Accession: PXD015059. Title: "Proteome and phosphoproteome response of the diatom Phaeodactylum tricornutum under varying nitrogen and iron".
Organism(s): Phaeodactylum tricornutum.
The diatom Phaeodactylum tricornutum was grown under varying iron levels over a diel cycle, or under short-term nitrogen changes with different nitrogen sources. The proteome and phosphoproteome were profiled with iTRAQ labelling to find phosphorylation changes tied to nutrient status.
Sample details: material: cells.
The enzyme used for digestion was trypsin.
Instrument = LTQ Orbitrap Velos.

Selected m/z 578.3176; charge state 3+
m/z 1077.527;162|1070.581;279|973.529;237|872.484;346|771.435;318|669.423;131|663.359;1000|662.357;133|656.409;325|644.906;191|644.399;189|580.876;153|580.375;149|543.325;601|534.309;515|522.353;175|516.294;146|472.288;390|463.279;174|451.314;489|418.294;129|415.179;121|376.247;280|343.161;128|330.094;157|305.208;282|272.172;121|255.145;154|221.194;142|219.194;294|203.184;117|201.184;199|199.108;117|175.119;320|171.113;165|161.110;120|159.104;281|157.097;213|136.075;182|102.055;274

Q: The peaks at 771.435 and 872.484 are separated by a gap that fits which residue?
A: Between the peaks lies a gap of 101.049, matching threonine (T), for which the residue mass is 101.048.

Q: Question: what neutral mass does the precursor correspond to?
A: Taking the proton mass 1.00728 off the m/z and then multiplying by 3 gives 1731.931 Da.

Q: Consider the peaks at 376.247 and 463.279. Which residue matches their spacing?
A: Gap 87.032: serine (S), residue mass 87.032.

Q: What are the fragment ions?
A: 175.119 -> y1, 272.172 -> y2, 472.288 -> y4, 543.325 -> y5, 656.409 -> y6, 771.435 -> y7, 872.484 -> y8, 973.529 -> y9, 1070.581 -> y10, 376.247 -> b1, 463.279 -> b2, 663.359 -> b4, 1077.527 -> b8, 255.145 -> y2-NH3, 171.113 -> int. PT-CO, 199.108 -> int. PT, 415.179 -> int. PTTD

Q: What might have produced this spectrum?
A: [+304.2054]-ASAQ[+0.9840]PTTDLASLPR
Probability correct: 0.99

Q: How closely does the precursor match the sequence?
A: Expected m/z 578.3176; deviation 0.0 ppm.

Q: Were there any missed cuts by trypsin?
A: The peptide contains none.

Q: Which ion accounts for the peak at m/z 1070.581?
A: m/z 1070.581 is due to y10, that is, the last 10 residues (PTTDLASLPR), charge 1+.

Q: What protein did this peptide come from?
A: Uncharacterized protein (PHATRDRAFT_49286, B7GA37), residues 100 to 113.